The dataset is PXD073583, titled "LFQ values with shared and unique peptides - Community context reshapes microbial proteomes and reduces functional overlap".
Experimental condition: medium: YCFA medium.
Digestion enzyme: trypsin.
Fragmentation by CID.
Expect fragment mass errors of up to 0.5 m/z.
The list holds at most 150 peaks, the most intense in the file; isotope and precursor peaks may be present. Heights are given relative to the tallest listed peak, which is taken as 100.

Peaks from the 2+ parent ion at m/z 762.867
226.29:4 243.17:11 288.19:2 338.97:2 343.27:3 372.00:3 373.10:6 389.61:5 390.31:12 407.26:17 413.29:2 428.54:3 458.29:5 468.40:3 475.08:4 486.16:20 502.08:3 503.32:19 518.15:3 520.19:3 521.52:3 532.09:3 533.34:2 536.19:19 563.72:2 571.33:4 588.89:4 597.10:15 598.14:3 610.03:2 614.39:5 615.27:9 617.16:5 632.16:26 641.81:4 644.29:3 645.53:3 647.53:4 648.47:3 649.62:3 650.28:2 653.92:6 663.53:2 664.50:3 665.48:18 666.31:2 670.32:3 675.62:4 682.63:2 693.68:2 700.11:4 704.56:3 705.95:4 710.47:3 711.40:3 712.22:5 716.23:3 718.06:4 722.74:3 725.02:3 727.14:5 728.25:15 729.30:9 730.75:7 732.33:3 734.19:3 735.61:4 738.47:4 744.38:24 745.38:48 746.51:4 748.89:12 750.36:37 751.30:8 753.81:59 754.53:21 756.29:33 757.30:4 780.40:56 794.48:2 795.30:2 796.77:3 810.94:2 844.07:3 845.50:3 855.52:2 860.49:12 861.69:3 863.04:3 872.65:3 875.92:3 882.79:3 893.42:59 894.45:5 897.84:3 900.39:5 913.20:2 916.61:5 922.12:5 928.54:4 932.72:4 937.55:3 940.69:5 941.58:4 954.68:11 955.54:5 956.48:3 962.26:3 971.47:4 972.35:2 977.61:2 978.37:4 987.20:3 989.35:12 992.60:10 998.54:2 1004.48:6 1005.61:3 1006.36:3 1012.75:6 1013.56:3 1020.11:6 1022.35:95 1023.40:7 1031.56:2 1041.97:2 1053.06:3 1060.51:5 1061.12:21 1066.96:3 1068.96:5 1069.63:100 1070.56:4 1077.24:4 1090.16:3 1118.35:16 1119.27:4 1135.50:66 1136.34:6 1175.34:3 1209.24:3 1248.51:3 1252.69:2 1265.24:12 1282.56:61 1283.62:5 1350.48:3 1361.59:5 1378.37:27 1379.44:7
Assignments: 407.26 y3+ +M[Oxidation]LK; 536.19 y4+ +E; 665.48 y5+ +E; 780.40 y6+ +D; 893.42 y7+ +L; 1022.35 y8+ +E; 1135.50 y9+ +L; 1282.56 y10+ +F; 390.31 b4+; 503.32 b5+ +L; 632.16 b6+ +E; 745.38 b7+ +L; 860.49 b8+ +D; 989.35 b9+ +E; 1118.35 b10+ +E; 1265.24 b11+ +M[Oxidation]; 1378.37 b12+ +L; 373.10 b4-NH3+; 486.16 b5-NH3+; 615.27 b6-NH3+; 728.25 b7-NH3+; 971.47 b9-H2O+; 1248.51 b11-NH3+; 1361.59 b12-NH3+; 243.17 b3+ or y2-NH3+; 753.81 precursor-H2O++; 666.31 y5+ isotope; 729.30 b7-NH3+ isotope; 746.51 b7+ isotope; 861.69 b8+ isotope; 894.45 y7+ isotope; 1023.40 y8+ isotope; 1119.27 b10+ isotope; 1136.34 y9+ isotope; 1283.62 y10+ isotope; 1379.44 b12+ isotope
Putative peptide: NGAFLELDEEM[Oxidation]LK (0.99)
Intensity explained: 54%
Backbone bonds with an ion: 10 of 12
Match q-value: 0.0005
Species: Butyrivibrio fibrisolvens
Observed mass: 1523.719 Da